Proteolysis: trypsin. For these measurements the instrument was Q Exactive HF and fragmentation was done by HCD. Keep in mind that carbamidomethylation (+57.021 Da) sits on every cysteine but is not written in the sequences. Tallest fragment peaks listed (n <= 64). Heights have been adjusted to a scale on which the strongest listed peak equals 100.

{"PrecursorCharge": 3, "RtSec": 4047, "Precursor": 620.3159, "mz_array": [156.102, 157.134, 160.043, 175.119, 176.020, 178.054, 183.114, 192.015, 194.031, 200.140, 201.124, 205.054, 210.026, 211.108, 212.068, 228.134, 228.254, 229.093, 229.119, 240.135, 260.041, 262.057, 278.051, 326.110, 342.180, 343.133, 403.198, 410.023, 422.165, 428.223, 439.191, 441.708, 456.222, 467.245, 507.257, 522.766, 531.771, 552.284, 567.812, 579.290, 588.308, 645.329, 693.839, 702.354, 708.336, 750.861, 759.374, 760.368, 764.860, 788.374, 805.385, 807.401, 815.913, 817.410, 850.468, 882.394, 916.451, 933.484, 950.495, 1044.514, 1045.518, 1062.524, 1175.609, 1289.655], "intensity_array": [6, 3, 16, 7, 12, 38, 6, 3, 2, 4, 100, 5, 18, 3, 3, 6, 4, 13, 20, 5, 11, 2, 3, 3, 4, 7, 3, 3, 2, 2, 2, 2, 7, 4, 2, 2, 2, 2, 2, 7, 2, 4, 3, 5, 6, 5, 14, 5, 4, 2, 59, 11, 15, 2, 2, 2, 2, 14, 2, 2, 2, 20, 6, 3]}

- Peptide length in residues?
  Number of residues: 15.

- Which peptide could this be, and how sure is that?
  DILNNNIEKPEFQER (almost certain, 99%)

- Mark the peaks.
  175.119: y1; 579.290: y4; 708.336: y5; 805.385: y6; 403.198: y6++; 933.484: y7; 467.245: y7++; 1062.524: y8; 531.771: y8++; 1175.609: y9; 588.308: y9++; 1289.655: y10; 645.329: y10++; 702.354: y11++; 759.374: y12++; 815.913: y13++; 229.119: b2; 916.451: y7-NH3; 1044.514: y8-H2O; 522.766: y8-H2O++; 693.839: y11-NH3++; 750.861: y12-NH3++; 807.401: y13-NH3++; 211.108: b2-H2O; 552.284: b5-H2O; 201.124: a2; 200.140: internal LN-CO; 228.134: internal LN; 229.093: internal NN; 342.180: internal LNN; 456.222: internal LNNN; 1045.518: y8-H2O 13C

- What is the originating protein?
  Pheromone-binding protein Gp-9 (DBV15_09922, A0A4V3S9U5, Temnothorax longispinosus), residues 55 to 69.

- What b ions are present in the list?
  b2.

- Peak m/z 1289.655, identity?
  That's y10 at m/z 1289.655, in other words the last 10 residues (NIEKPEFQER), charge 1+.

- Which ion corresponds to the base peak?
  m/z 201.124 is assigned as a2, that is, the first 2 residues (DI), charge 1+, minus CO.